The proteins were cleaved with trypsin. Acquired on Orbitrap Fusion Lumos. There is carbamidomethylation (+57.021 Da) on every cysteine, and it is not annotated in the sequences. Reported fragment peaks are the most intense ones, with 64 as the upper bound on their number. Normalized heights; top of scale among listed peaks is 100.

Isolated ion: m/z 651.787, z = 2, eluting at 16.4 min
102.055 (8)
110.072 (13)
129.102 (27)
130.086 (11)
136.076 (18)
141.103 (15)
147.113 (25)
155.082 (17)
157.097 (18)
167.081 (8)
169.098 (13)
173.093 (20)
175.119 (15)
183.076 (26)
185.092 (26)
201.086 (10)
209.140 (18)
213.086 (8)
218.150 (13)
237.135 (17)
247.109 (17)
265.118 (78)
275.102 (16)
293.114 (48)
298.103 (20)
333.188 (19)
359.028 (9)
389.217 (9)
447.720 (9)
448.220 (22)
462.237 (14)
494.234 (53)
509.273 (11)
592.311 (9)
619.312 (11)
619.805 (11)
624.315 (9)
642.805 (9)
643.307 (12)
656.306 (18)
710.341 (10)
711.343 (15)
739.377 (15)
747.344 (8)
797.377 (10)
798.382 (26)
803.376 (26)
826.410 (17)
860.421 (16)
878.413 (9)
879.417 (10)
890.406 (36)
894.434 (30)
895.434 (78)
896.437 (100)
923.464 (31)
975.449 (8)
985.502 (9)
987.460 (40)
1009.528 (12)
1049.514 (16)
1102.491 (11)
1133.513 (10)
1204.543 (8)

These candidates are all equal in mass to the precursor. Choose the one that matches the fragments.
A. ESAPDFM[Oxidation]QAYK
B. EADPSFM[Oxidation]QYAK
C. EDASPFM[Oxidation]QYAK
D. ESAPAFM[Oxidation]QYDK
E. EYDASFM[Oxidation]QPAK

B. b and y ions matched to peaks: 4 for A, 10 for B, 7 for C, 1 for D and 5 for E.

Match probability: 0.99
Peaks accounted for: 147.113 = y1, 218.150 = y2, 509.273 = y4, 656.306 = y5, 803.376 = y6, 890.406 = y7, 987.460 = y8, 494.234 = y8++, 1102.491 = y9, 201.086 = b2, 129.102 = y1-H2O, 130.086 = y1-NH3, 592.311 = y5-CH4SO, 739.377 = y6-CH4SO, 826.410 = y7-CH4SO, 923.464 = y8-CH4SO, 462.237 = y8-CH4SO++, 183.076 = b2-H2O, 298.103 = b3-H2O, 102.055 = a1, 173.093 = a2, 136.076 = Imm-Y